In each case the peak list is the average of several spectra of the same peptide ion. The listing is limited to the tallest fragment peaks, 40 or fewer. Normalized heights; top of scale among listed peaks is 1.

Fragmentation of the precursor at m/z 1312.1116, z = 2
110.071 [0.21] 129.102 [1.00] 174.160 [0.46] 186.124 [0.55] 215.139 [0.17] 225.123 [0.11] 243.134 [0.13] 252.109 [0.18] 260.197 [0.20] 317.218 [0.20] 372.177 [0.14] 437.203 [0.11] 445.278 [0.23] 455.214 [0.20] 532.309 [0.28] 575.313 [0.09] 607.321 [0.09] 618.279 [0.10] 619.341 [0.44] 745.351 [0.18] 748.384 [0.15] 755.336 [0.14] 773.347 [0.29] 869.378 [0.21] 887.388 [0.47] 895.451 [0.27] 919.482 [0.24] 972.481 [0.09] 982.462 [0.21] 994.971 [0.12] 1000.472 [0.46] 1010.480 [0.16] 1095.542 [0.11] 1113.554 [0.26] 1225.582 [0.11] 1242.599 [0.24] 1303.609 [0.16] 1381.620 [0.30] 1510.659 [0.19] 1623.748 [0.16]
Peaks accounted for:
- 260.197: y2 +KI
- 317.218: y3 +G
- 445.278: y5 +GA
- 532.309: y6 +S
- 619.341: y7 +S
- 748.384: y8 +E
- 895.451: y9 +F
- 1010.480: y10 +D
- 1381.620: y14
- 1510.659: y15 +E
- 1623.748: y16 +L
- 243.134: b2 +EI
- 372.177: b3 +E
- 773.347: b6 +TYH
- 887.388: b7 +N
- 1000.472: b8 +L
- 1113.554: b9 +L
- 1242.599: b10 +E
- 225.123: b2-H2O
- 455.214: b4-H2O
- 618.279: b5-H2O
- 755.336: b6-H2O
- 869.378: b7-H2O
- 982.462: b8-H2O
- 1095.542: b9-H2O
- 1225.582: b10-NH3
- 215.139: a2
- 745.351: a6
- 972.481: a8
- 1303.609: precursor-NH3++
- 186.124: internal GK
- 252.109: internal HN
- 110.071: H immonium
Likeliest peptide: EIETYHNLLEGGQEDFESSGAGKI
Assignment confidence: secure
Mods: none
Intensity explained: 78%
Bond coverage: 15 of 23
From protein: Keratin, type I cytoskeletal 9 (KRT9, P35527)
Residues: 450-473
Taxon: Homo sapiens

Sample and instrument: The sample was sourced from Homo sapiens. Which fragmentation method? HCD.